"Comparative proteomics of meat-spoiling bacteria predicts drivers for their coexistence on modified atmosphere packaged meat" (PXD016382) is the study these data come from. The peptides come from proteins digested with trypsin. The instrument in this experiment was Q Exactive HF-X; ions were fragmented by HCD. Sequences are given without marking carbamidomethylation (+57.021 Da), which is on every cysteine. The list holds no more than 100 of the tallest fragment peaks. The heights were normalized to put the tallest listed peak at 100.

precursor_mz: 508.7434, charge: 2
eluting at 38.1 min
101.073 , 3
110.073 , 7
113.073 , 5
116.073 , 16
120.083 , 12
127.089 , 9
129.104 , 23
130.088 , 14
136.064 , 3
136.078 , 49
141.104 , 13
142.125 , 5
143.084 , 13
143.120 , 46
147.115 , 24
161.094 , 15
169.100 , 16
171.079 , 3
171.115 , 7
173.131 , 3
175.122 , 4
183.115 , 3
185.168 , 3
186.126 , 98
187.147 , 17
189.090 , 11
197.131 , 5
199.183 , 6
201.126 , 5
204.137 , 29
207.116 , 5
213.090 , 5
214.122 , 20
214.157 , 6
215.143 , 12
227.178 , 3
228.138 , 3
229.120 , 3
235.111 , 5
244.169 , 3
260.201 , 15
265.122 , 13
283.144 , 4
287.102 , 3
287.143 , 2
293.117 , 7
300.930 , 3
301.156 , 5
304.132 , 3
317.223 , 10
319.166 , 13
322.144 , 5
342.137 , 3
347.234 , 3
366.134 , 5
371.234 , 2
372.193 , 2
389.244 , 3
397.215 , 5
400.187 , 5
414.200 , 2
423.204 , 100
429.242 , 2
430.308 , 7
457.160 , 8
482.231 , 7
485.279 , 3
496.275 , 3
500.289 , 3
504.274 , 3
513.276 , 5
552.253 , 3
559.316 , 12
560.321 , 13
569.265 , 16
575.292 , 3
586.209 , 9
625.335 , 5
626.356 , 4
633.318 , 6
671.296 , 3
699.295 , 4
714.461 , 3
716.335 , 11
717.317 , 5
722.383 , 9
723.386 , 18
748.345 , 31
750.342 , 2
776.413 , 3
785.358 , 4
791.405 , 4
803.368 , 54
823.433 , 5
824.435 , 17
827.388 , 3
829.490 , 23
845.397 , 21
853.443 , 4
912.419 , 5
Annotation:
ion	m/z
y1 +K	147.115
y2 +G	204.137
y3 +D	319.166
y4 +Y	482.231
y5 +S	569.265
y6 +F	716.335
y7 +S	803.368
b2 +NV	214.122
b3 +S	301.156
y1-H2O	129.104
y1-NH3	130.088
y7-H2O	785.358
b3-H2O	283.144
a2	186.126
internal-SFS-H2O	304.132
internal-SFS	322.144
internal-SYD	366.134
immonium F	120.083
immonium Y	136.078
Interpretation: NVSFSYDGK
Estimated confidence: confident, 99%
Other possibilities: none in contention
PTMs: none | Monoisotopic mass: 1015.4611 Da | Matched intensity: 36% | Cleavages seen: 7 of 8 | Protein: ABC transporter ATP-binding protein (exp, A0A1D2LNV4) | Position in protein: 354-362 | Protein's organism: Brochothrix thermosphacta | Precursor neutral mass: 1015.472 Da